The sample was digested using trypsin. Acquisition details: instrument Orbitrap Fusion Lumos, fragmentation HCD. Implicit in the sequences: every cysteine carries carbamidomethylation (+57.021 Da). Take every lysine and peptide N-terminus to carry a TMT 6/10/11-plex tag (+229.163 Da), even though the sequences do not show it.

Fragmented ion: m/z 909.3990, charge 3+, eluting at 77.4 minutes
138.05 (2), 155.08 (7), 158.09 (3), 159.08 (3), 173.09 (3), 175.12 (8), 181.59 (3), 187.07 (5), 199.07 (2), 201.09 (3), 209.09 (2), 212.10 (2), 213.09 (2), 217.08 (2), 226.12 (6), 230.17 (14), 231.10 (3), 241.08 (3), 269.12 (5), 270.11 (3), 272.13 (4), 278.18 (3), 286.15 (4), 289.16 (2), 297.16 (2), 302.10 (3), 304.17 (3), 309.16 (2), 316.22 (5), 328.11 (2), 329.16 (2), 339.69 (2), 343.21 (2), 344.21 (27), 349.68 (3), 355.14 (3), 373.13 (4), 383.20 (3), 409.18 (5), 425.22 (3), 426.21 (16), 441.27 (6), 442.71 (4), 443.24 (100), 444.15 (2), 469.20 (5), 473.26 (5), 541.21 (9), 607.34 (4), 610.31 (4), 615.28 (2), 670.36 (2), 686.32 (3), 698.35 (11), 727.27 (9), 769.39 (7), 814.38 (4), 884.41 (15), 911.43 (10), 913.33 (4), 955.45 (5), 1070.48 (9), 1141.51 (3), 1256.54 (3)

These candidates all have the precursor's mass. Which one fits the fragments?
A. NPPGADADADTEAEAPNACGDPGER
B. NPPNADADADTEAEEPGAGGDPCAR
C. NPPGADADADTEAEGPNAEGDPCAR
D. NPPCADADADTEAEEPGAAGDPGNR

Answer: D
Count the b and y ions that match: 3 for A, 3 for B, 3 for C and 16 for D.

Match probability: 0.99
Labelled peaks: {"155.08": "int(PG)", "158.09": "y1-NH3", "159.08": "int(AD-CO)", "173.09": "int(EA-CO)", "175.12": "y1", "187.07": "int(AD)", "199.07": "int(DT-H2O)", "201.09": "int(EA)", "213.09": "int(DP)", "217.08": "int(DT)", "226.12": "int(PGA)", "230.17": "tag ion", "231.10": "int(TE)", "269.12": "int(PGN)", "270.11": "int(GDP)", "272.13": "y2-NH3", "289.16": "y2", "297.16": "int(PGAA)", "302.10": "int(DAD)", "316.22": "a1", "329.16": "y3-NH3", "344.21": "b1", "355.14": "int(PPC)", "373.13": "int(ADAD)", "425.22": "y4-H2O", "426.21": "y4-NH3", "441.27": "b2", "443.24": "y4", "444.15": "int(PCAD)", "469.20": "int(PGAAGD)", "541.21": "int(PPCAD)", "615.28": "y6", "670.36": "a4", "686.32": "y7", "698.35": "b4", "769.39": "b5", "814.38": "y9", "884.41": "b6", "911.43": "y10", "955.45": "b7", "1070.48": "b8", "1141.51": "b9", "1256.54": "b10"}